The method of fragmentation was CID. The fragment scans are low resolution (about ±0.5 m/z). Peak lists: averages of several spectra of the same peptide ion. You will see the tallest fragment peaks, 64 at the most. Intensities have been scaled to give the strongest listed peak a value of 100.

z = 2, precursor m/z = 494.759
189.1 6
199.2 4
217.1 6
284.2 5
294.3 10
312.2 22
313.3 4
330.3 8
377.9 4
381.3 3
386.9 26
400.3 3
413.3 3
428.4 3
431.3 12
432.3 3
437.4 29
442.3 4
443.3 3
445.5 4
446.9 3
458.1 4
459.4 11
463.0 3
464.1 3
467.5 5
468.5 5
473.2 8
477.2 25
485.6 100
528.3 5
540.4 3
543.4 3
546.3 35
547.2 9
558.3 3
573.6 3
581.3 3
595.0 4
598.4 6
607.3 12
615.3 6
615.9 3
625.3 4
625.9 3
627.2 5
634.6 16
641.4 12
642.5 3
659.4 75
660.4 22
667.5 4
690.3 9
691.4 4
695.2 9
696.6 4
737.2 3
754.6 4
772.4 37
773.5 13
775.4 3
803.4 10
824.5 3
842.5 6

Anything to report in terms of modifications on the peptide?
No reportable modification.

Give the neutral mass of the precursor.
The value is 987.503 Da, the product of (m/z − 1.00728) and 2.

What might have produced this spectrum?
DTLLDHFK - 99%

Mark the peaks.
294.3 y2; 431.3 y3; 546.3 y4; 659.4 y5; 772.4 y6; 386.9 y6^2+; 437.4 y7^2+; 217.1 b2; 558.3 b5; 695.2 b6; 842.5 b7; 413.3 y3-18; 528.3 y4-18; 641.4 y5-18; 199.2 b2-18; 312.2 b3-18; 540.4 b5-18; 824.5 b7-18; 189.1 a2; 485.6 precursor-18^2+; 432.3 y3 13C; 547.2 y4 13C; 660.4 y5 13C; 773.5 y6 13C

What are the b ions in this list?
b2, b5, b6 and b7.

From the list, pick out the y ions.
y2, y3, y4, y5, y6 and y7.

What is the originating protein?
RNA-binding post-transcriptional regulator cip1 (cip1, O42923), residues 216 to 223.

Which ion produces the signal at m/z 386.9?
At m/z 386.9: y6^2+, corresponding to the last 6 residues (LLDHFK), charge 2+.